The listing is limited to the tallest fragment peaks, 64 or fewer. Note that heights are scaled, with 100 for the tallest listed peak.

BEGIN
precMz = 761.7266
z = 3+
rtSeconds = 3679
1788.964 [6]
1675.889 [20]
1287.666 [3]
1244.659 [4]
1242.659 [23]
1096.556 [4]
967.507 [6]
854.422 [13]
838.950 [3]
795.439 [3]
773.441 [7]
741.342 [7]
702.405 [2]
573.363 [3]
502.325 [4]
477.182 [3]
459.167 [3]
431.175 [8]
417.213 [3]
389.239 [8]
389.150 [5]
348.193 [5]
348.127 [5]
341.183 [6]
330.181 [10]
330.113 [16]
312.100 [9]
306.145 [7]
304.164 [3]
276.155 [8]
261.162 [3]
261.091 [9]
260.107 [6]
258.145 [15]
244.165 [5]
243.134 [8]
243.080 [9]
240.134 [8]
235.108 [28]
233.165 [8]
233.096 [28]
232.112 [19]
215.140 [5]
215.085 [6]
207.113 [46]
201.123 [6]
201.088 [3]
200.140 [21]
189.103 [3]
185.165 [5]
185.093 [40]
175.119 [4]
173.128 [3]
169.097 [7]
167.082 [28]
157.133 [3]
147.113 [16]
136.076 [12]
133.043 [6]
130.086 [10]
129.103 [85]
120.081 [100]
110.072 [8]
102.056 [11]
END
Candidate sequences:
- EMSFISFAKPDKEAEALLEK (99%)
Chemical formula: C103H163N23O33S | Calculated monoisotopic mass: 2282.1504 Da | Precursor mass error: +3.3 ppm | Intensity explained: 54% | Order not shown by the fragments: E1-M2, S6-K9, P10-E13
Peak labels: a1+ (102.056), imm. F (120.081), y1-H2O+ (129.103), y1-NH3+ (130.086), y1+ (147.113), a2+ (233.096), b2-H2O+ (243.080), y2-H2O+ (258.145), b2+ (261.091), y2+ (276.155), int. SFA (306.145), b3-H2O+ (330.113), int. SFI-H2O (330.181), int. KPD (341.183), b3+ (348.127), int. SFI (348.193), y3+ (389.239), b4-H2O+ (477.182), y4+ (502.325), y5+ (573.363), y6+ (702.405), y7+ (773.441), y11+ (1242.659), y15+ (1675.889), y16+ (1788.964)

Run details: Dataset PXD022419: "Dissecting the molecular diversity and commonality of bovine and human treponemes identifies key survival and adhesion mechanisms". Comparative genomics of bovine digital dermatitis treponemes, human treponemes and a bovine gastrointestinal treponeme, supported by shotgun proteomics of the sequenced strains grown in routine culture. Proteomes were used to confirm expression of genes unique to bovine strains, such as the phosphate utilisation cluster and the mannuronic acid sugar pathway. Recorded for this sample: material: cell pellet. Cleavage enzyme: trypsin. Spectra were acquired on Q Exactive.